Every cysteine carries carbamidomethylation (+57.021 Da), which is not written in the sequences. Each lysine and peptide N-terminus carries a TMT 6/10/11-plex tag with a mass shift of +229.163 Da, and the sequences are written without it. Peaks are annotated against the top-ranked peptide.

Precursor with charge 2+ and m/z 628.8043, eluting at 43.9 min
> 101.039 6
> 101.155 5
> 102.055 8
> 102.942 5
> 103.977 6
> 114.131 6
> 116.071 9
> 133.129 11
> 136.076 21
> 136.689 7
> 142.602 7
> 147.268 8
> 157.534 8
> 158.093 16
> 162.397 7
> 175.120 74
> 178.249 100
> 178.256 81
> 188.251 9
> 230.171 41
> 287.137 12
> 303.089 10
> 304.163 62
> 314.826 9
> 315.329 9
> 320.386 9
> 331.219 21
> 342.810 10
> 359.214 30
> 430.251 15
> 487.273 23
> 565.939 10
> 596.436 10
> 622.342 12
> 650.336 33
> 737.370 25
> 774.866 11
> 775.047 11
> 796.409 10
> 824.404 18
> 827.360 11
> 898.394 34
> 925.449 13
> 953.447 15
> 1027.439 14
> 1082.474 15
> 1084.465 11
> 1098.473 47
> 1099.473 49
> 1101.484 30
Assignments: {"102.055": "E immonium", "136.076": "Y immonium", "158.093": "y1-NH3", "175.120": "y1", "230.171": "tag ion", "287.137": "y2-NH3", "304.163": "y2", "331.219": "a1", "359.214": "b1", "430.251": "b2", "487.273": "b3", "622.342": "a4", "650.336": "b4", "737.370": "b5", "796.409": "a6", "824.404": "b6", "827.360": "y7", "898.394": "y8", "925.449": "a7", "953.447": "b7"}
Candidate: EAGYSSEER
Estimated probability: 99%
Competing matches: n/a
Modified residues: only the fixed ones | Molecular formula: C49[13C]4H82N13[15N]O21 | Theoretical neutral mass: 1255.5883 Da | Precursor error: +4.5 ppm | Share of listed intensity explained: 48% | Backbone bonds with an ion: 8 of 8 | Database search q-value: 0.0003 | Source protein: Coproporphyrinogen dehydrogenase (Dhaf_3606, B8FQT6) | Protein's organism: Desulfitobacterium hafniense | Observed mass: 1255.594 Da

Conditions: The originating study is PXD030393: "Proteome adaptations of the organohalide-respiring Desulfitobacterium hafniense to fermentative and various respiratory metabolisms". Species sampled: Desulfitobacterium hafniense DCB-2. The protease here was trypsin. Instrument: Orbitrap Fusion Lumos, HCD.